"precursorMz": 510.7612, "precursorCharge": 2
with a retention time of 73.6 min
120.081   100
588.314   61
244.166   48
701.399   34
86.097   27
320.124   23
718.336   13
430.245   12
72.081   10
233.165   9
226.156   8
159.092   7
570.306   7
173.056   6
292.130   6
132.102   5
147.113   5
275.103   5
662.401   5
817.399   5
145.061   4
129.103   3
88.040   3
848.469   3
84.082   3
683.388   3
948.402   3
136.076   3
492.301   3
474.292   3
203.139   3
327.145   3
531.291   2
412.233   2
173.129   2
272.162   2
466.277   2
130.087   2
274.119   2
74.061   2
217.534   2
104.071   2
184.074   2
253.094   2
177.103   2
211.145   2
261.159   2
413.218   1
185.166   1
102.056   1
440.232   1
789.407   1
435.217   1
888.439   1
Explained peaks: 147.11 y_1 +K; 244.17 y_2 +P; 430.25 y_3 +W; 531.29 y_4 +T; 588.31 y_5 +G; 701.40 y_6 +I; 848.47 y_7 +F; 173.06 b_2 +DG; 320.12 b_3 +F; 129.10 y_1-H2O; 130.09 y_1-NH3; 226.16 y_2-H2O; 412.23 y_3-H2O; 413.22 y_3-NH3; 570.31 y_5-H2O; 683.39 y_6-H2O; 88.04 a_1; 145.06 a_2; 292.13 a_3; 233.17 int. FI-CO; 261.16 int. FI; 272.16 int. IGT; 74.06 imm(T); 84.08 imm(K-NH3); 86.10 imm(L/I); 120.08 imm(F); 159.09 imm(W)
ID: DGFIGTWPK
Certainty: secure
Alternatives: none close
Calculated monoisotopic mass: 1019.5076 Da | Precursor mass error: +0.2 ppm | Cleavages seen: 7 of 8 | Protein: Calmodulin-regulated spectrin-associated protein 2 (CAMSAP2, Q08AD1) | Protein positions: 421-429 | Organism: Homo sapiens | Order not fixed by the main ion series: D1-G2

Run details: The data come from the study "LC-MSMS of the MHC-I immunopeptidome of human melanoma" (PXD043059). Material from Homo sapiens was analysed. The sample: extract: MHC class I immunoprecipitated peptides. No protease digestion was performed before the peptides were measured. MS instrument: orbitrap.